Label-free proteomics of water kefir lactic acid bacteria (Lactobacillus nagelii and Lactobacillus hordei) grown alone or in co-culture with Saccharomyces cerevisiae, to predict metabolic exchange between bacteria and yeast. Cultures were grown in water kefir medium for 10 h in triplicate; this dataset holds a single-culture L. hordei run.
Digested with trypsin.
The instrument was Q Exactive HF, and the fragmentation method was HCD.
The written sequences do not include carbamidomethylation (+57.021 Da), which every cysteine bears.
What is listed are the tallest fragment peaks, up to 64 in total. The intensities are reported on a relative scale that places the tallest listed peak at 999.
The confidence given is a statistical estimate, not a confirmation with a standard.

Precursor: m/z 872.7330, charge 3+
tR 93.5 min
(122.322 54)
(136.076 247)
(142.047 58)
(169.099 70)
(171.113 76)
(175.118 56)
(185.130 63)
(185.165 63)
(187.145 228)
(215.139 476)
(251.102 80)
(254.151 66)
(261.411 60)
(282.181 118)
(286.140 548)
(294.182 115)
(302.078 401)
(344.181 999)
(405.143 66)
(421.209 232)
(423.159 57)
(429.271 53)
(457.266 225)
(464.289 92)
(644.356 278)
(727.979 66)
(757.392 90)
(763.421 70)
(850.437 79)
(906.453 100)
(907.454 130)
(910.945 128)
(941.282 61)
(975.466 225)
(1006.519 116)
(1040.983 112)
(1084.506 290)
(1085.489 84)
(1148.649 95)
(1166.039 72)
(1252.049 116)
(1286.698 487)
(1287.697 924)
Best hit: IGDYSMEFCGGNHAVNTGELGLFK 99%
Modifications: only the fixed ones | Molecular formula: C114H170N30O37S2 | Precursor mass error: -0.5 ppm | Matched intensity: 28% | Bonds covered: 11 of 23 | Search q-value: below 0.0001 | Species: Liquorilactobacillus hordei | Precursor neutral mass: 2615.177 Da
Annotation:
136.076: immonium Y
171.113: b2
286.140: b3
294.182: y2
464.289: y4
757.392: y15²⁺
910.945: y17²⁺
975.466: y18²⁺
1040.983: y19²⁺
1084.506: y20²⁺
1148.649: y11
1166.039: y21²⁺
1252.049: y23²⁺
Further peaks fit a co-eluting peptide: TLEIPAIVGSGDATSAIK, charge 2, m/z 871.98; its peaks: b2 215.139, b3 344.181, b4 457.266, y10 906.453, y14 1286.698